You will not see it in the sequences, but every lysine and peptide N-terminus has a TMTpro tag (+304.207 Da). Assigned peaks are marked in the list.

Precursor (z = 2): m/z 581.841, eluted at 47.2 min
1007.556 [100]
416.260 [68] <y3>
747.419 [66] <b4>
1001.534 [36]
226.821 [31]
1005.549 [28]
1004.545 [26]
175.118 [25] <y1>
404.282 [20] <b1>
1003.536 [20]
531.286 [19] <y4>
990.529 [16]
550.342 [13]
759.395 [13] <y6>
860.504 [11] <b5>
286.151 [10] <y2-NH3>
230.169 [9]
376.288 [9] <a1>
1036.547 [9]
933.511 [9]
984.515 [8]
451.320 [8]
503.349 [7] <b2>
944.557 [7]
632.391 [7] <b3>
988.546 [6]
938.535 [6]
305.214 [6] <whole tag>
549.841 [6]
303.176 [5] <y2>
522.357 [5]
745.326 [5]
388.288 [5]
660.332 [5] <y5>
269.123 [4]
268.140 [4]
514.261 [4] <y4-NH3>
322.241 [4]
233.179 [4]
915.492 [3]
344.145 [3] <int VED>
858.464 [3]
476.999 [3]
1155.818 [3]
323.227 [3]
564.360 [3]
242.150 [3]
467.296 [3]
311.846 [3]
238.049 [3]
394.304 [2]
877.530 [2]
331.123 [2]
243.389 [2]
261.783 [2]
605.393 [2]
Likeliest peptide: VVEDIQR [95%]
Modified residues: only the fixed ones; Share of listed intensity explained: 40%; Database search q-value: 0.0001; Stretches of unproven order: none

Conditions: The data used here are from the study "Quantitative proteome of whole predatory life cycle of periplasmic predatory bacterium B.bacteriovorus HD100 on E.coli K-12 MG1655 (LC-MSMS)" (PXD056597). organism=Bdellovibrio bacteriovorus HD100. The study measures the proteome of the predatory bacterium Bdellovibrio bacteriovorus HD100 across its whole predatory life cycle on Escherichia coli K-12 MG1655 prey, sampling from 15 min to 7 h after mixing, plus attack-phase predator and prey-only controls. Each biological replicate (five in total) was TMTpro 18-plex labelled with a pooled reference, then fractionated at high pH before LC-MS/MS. Conditions of this sample: strain: HD100 and K-12 MG1655; material: cell pellet; genotype: wild type; medium: Ca/HEPES buffer. Digestion of the proteins employed trypsin. The experiment used Orbitrap Fusion Lumos as its mass spectrometer.